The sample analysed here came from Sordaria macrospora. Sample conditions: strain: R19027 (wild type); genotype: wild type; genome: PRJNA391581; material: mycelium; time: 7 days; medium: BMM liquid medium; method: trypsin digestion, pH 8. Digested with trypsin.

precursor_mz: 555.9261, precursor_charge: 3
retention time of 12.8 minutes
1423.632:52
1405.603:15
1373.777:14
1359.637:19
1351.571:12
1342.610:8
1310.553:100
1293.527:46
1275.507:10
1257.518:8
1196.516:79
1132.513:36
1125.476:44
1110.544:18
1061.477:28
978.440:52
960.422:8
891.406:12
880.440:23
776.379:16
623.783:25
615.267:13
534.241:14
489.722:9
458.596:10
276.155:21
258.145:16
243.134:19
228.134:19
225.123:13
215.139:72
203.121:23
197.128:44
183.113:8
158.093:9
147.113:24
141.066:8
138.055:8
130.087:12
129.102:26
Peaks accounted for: y1 (147.113); y2 (276.155); y4 (534.241); y6 (776.379); y7 (891.406); y8 (978.440); y8(2+) (489.722); y9 (1125.476); y10 (1196.516); y11 (1310.553); y12 (1423.632); b2 (243.134); y1-18 (129.102); y1-17 (130.087); y2-18 (258.145); y8-18 (960.422); y9-64 (1061.477); y10-64 (1132.513); y11-17 (1293.527); y12-64 (1359.637); b2-18 (225.123); a2 (215.139); internal-LN (228.134)
Sequences that fit:
- ELLNAM(ox)SDNKEEEK	0.99
Mods: oxidation on M6 | Chemical formula: C67H112N18O29S | Calculated mass: 1664.7563 Da | Precursor error: +0.1 ppm | Bond coverage: 10 of 13 | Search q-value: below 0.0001 | Source protein: Uncharacterized protein (SMACR_09066, A0A8S9A332) | Location: 108-121 | Neutral mass: 1664.756 Da | Residues whose order the peaks leave open: E1-L2, N9-K10